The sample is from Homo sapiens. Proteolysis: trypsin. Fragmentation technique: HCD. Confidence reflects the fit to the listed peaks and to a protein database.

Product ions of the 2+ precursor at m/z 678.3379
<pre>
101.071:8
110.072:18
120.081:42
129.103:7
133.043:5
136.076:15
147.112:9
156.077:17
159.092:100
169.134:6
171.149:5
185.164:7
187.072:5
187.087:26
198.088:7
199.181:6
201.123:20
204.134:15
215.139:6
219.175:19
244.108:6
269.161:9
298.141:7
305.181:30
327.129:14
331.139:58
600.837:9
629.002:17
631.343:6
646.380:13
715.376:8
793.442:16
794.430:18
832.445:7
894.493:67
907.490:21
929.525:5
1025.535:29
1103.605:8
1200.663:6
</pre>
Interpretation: SGWMTFLEVTGK - 99%
Elemental formula: C62H94N14O18S
Theoretical neutral mass: 1354.6591 Da
Explained intensity: 59%
Bonds covered: 7 of 11
Ions assigned:
immonium F	120.081
y(1)-H2O	129.103
y(1)	147.112
immonium W	159.092
int VT	201.123
y(2)	204.134
int GW	244.108
y(3)	305.181
b(3)	331.139
y(6)	646.380
y(7)	793.442
y(8)	894.493
y(9)	1025.535